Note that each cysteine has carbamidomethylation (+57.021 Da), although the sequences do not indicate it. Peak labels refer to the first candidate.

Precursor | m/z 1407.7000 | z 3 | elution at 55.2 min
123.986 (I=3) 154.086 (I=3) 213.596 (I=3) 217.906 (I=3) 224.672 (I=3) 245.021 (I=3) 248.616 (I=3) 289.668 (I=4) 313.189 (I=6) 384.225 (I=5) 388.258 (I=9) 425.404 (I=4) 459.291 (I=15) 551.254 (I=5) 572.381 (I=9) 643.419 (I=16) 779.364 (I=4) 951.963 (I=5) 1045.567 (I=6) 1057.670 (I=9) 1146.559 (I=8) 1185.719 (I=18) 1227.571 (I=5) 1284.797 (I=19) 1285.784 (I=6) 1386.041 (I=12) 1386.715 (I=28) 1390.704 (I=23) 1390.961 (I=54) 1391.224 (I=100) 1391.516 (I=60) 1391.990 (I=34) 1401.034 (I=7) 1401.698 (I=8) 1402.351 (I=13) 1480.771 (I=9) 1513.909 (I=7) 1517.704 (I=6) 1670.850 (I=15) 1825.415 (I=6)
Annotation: 388.258: y4; 459.291: y5 +A; 572.381: y6 +L; 643.419: y7 +A; 1057.670: y11; 1185.719: y12 +Q; 1284.797: y13 +V; 1513.909: y15 +TQ; 313.189: b3 +AIQ; 384.225: b4 +A; 1670.850: y31-H2O++; 1401.698: precursor-H2O+++
Top hit: AIQAYGMKPHDIFEANDLFEN[+0.9840]GNMTQVQTTLVALAGLAK
ID confidence: 55%
Lower-ranked matches: AIQAYGMKPHDIFEAN[+0.9840]DLFENGNMTQVQTTLVALAGLAK, probability 20%; AIQAYGMKPHDIFEANDLFENGN[+0.9840]MTQVQTTLVALAGLAK, probability 10%; something else, probability 15%
The doubt is over which residue is modified.
Protein: Calponin-3 (CNN3, Q15417)

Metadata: The sample analysed here came from Homo sapiens. Proteins were cut into peptides with trypsin. Fragmentation was done with HCD.